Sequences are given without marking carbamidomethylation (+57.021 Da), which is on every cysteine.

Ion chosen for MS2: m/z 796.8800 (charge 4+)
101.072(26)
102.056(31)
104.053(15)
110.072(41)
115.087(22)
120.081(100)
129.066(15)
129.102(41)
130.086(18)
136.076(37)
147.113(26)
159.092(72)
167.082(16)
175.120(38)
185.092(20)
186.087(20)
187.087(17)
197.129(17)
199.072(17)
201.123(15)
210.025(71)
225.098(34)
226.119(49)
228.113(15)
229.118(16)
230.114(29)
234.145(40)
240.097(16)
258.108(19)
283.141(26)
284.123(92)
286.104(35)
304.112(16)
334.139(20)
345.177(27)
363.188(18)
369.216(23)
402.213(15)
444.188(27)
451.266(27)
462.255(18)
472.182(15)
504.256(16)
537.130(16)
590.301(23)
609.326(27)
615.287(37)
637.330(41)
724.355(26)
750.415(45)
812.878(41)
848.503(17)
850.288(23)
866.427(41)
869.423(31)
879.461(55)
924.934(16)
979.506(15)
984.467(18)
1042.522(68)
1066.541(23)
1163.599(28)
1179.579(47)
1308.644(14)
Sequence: ESSWPQGFGQLTQLGMEQHYELGEYIR at M+1 (0.85) / ESSWPQGFGQLTQ(deam)LGMEQHYELGEYIR (0.05)
Monoisotopic mass: 3182.4767 Da; Share of listed intensity explained: 56%; Protein: Prostatic acid phosphatase (ACP3, P15309); Position in protein: 60-86; Protein's organism: Homo sapiens; Neutral mass: 3183.491 Da (M+1 peak); Order not shown by the fragments: E1-S3, W4-P5, Q6-Q13, G15-Q18, G23-E24, Y25-I26
Fragment matches (best match): {"101.072": "immonium Q", "102.056": "a1", "104.053": "immonium M", "110.072": "immonium H", "120.081": "immonium F", "136.076": "immonium Y", "159.092": "immonium W", "175.120": "y1", "186.087": "internal QG", "199.072": "b2-H2O", "226.119": "internal PQ", "230.114": "internal TQ", "240.097": "internal EQ-H2O", "258.108": "internal EQ", "283.141": "internal PQG", "286.104": "b3-H2O", "304.112": "b3", "451.266": "y3", "472.182": "b4-H2O", "590.301": "y9 2+", "615.287": "internal PQGFGQ", "637.330": "y5", "750.415": "y6", "812.878": "y13 2+", "866.427": "y22 3+", "869.423": "y14 2+", "879.461": "y7", "924.934": "y15-NH3 2+", "1042.522": "y8", "1179.579": "y9"}

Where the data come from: The analysed material came from Homo sapiens. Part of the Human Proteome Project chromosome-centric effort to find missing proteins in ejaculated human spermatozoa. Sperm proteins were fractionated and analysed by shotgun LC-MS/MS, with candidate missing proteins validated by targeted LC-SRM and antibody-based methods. Sample conditions: material: ejaculated spermatozoa. Digested with trypsin. Fragmented using HCD.